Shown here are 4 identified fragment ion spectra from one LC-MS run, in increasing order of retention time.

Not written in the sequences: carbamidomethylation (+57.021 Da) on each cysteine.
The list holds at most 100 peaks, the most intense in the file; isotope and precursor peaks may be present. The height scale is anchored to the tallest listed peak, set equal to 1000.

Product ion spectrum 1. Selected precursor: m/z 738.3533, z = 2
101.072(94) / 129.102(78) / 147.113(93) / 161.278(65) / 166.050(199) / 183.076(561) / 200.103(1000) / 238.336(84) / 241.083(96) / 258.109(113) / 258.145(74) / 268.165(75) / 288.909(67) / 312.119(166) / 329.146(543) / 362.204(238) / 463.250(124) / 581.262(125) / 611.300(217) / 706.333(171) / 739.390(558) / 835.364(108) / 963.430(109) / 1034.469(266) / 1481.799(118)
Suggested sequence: AQELAQENETSQK
ID confidence: 0.99
Other candidates: none in contention
Modifications: none | Intensity explained: 70%
Ion assignments: 101.072 = immonium Q, 129.102 = y1-H2O, 147.113 = y1, 183.076 = b2-NH3, 200.103 = b2, 258.109 = int. QE, 258.145 = y2-NH3, 312.119 = b3-NH3, 329.146 = b3, 362.204 = y3, 463.250 = y4, 706.333 = y6, 835.364 = y7, 963.430 = y8, 1034.469 = y9

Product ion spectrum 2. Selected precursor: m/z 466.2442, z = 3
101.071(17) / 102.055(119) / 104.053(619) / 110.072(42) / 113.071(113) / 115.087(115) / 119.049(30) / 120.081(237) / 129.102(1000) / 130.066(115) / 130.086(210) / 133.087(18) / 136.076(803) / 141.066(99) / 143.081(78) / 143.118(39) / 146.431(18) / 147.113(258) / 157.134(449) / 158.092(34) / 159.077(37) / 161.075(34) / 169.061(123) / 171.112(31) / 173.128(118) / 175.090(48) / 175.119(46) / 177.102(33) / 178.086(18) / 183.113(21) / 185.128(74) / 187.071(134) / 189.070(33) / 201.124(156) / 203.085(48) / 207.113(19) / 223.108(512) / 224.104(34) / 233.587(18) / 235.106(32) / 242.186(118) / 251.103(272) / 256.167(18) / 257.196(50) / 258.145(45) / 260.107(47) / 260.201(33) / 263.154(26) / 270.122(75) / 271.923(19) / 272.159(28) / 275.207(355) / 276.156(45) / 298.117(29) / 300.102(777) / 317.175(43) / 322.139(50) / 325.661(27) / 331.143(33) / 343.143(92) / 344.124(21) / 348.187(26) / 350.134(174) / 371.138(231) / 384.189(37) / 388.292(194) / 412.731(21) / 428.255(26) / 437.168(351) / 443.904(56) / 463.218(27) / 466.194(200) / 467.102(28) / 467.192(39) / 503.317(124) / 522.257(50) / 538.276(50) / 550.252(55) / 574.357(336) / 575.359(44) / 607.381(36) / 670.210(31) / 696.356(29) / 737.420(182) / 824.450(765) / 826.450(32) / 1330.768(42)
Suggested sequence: EGMAAISYADIKK
ID confidence: 0.99
Other candidates: none in contention
Modifications: none | Intensity explained: 81%
Ion assignments: 102.055 = a1, 104.053 = immonium M, 115.087 = int. AA-CO, 129.102 = y1-H2O, 130.086 = y1-NH3, 136.076 = immonium Y, 143.081 = int. AA, 147.113 = y1, 157.134 = int. AI-CO, 159.077 = a2, 161.075 = int. GM-CO, 169.061 = b2-H2O, 173.128 = int. IS-CO, 175.090 = int. MA-CO, 183.113 = int. IS-H2O, 185.128 = int. AI, 187.071 = b2, 189.070 = int. GM, 201.124 = int. IS, 203.085 = int. MA, 207.113 = int. YA-CO, 223.108 = int. SY-CO, 235.106 = int. YA, 242.186 = int. IK, 251.103 = int. SY, 256.167 = int. AAI, 257.196 = y2-H2O, 260.107 = int. GMA, 272.159 = int. AIS, 275.207 = y2, 300.102 = b3-H2O, 322.139 = int. SYA, 331.143 = int. GMAA, 350.134 = int. YAD, 371.138 = b4-H2O, 388.292 = y3, 412.731 = y7²⁺, 437.168 = int. SYAD, 463.218 = int. YADI, 503.317 = y4, 574.357 = y5, 575.359 = y5 isotope, 737.420 = y6, 824.450 = y7

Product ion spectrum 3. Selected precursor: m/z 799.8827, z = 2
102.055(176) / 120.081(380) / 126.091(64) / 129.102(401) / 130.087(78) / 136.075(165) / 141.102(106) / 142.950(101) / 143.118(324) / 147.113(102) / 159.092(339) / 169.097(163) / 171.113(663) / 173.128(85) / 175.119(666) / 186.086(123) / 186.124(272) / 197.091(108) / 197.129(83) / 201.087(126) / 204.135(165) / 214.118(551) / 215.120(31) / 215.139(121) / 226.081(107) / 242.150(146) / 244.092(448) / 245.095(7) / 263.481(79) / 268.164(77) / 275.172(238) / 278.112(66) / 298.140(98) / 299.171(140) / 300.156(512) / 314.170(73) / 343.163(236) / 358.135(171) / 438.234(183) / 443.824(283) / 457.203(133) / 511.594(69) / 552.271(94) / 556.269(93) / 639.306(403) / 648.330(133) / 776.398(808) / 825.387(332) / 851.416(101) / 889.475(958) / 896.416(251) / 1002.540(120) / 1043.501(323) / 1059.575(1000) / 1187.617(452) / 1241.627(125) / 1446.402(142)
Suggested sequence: VNENVFAWSNYAGK
ID confidence: 0.99
Other candidates: none in contention
Modifications: none | Intensity explained: 38%
Ion assignments: 102.055 = immonium E, 120.081 = immonium F, 129.102 = y1-H2O, 130.087 = y1-NH3, 136.075 = immonium Y, 147.113 = y1, 159.092 = immonium W, 186.124 = a2, 197.091 = b2-NH3, 204.135 = y2, 214.118 = b2, 215.120 = b2 isotope, 275.172 = y3, 343.163 = b3, 358.135 = int. NEN, 438.234 = y4, 457.203 = b4, 552.271 = y5, 556.269 = b5, 639.306 = y6, 825.387 = y7, 896.416 = y8, 1043.501 = y9

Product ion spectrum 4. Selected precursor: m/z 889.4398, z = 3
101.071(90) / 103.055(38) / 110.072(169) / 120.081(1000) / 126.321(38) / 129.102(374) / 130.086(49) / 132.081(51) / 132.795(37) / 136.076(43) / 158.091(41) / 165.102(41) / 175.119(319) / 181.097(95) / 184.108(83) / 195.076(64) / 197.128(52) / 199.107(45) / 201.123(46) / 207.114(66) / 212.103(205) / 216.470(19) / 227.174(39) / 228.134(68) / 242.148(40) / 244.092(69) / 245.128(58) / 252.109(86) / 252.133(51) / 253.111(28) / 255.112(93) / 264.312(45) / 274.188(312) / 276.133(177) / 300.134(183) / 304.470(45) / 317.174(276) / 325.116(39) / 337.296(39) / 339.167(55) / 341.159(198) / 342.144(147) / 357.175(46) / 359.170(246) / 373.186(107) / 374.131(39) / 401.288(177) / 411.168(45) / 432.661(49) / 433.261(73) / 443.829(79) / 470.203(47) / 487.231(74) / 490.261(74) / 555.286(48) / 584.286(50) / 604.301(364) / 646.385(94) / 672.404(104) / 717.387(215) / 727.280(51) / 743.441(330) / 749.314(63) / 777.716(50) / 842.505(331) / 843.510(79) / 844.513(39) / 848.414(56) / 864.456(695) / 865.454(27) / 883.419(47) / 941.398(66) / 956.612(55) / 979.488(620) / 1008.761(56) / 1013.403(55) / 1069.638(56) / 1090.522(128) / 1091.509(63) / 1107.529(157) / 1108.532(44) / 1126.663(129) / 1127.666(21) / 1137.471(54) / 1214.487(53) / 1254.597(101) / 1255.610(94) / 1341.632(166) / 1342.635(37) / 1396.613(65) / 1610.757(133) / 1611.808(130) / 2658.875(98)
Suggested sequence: HNIEM(ox)QIGGDDQWGNIVAGVDLIR
ID confidence: 0.90
Other candidates: none in contention
Modifications: oxidation on M5 | Intensity explained: 20%
Ion assignments: 101.071 = immonium Q, 110.072 = immonium H, 158.091 = y1-NH3, 175.119 = y1, 228.134 = int. IGG, 252.109 = b2, 253.111 = b2 isotope, 339.167 = int. NIE-H2O, 357.175 = int. NIE, 401.288 = y3, 672.404 = y6, 743.441 = y7, 842.505 = y8, 843.510 = y8 isotope, 844.513 = y8 2nd isotope, 1069.638 = y10, 1126.663 = y11, 1127.666 = y11 isotope

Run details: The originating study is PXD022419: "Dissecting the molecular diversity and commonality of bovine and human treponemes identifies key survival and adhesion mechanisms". The sample: material: cell pellet. The protein sample was treated with trypsin for digestion. The instrument was Q Exactive.